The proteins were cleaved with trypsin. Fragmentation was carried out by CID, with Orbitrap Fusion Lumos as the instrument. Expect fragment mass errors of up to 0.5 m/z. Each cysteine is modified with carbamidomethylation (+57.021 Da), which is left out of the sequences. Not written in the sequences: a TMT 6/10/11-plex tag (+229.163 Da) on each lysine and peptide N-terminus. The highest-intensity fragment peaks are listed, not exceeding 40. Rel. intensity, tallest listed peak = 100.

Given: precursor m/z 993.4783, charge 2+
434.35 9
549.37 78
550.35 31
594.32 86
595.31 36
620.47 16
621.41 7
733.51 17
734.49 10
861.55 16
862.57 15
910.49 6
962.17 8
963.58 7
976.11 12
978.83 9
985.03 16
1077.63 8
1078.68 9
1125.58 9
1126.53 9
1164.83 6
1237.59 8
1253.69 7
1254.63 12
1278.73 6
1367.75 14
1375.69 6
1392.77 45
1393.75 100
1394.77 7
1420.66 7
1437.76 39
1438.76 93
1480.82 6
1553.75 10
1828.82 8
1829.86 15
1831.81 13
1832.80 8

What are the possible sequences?
GFDALQESSLDSGMSGR
ID confidence: confident

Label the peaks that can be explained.
594.32 y6, 1125.58 y11, 1253.69 y12, 1437.76 y14, 434.35 b2, 549.37 b3, 620.47 b4, 733.51 b5, 861.55 b6, 1077.63 b8, 1164.83 b9, 1392.77 b11, 1420.66 y14-NH3, 1375.69 b11-NH3, 550.35 b3 M+1, 595.31 y6 M+1, 621.41 b4 M+1, 734.49 b5 M+1

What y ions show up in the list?
y6, y11, y12 and y14.